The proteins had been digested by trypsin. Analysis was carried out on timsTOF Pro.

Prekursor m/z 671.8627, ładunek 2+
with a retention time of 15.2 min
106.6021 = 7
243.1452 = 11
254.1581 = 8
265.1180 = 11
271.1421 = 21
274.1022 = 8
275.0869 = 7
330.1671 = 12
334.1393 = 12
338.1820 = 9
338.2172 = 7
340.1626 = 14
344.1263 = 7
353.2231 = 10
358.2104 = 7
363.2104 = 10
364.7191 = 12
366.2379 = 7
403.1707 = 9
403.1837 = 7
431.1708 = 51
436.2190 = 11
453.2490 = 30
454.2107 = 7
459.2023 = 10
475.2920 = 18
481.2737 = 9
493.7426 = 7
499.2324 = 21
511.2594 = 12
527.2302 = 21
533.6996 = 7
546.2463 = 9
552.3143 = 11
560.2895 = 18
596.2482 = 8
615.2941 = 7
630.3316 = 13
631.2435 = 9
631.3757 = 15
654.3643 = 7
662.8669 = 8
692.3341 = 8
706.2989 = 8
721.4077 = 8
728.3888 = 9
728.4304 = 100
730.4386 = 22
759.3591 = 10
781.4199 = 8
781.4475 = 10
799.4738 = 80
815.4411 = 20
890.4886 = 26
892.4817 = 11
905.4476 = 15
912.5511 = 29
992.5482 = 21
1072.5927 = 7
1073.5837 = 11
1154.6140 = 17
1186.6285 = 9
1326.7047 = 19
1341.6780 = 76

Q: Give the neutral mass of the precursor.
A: Subtract 1.00728 from the m/z and multiply the result by 2: 1341.711 Da.

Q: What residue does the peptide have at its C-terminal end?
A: That is lysine (K).

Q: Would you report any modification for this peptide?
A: Yes. What should be reported: carbamidomethylation on the N-terminus and carbamidomethylation on C3.

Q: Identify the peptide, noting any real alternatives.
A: (+57.02)-VNC(+57.02)IAPGVVQTK [0.90]

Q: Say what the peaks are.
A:
a2: 243.1452
b2: 271.1421
y3-H2O: 358.2104
y7^2: 364.7191
a3: 403.1707
b3: 431.1708
internal-NC(+57.02)IA: 459.2023
y4: 475.2920
b4-NH3: 527.2302
b5: 615.2941
y6: 631.3757
parent-H2O^2: 662.8669
y7: 728.4304
y8-H2O: 781.4475
y8: 799.4738
y9: 912.5511
y10: 1072.5927
y11: 1186.6285

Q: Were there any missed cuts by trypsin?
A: The peptide contains none.

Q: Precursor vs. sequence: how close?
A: The theoretical value, m/z 671.8610, yields a relative error of +2.5 ppm.

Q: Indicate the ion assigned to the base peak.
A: The signal at m/z 728.4304 is annotated y7: the last 7 residues (PGVVQTK), charge 1+.

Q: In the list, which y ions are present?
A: y4, y6, y7, y8, y9, y10 and y11.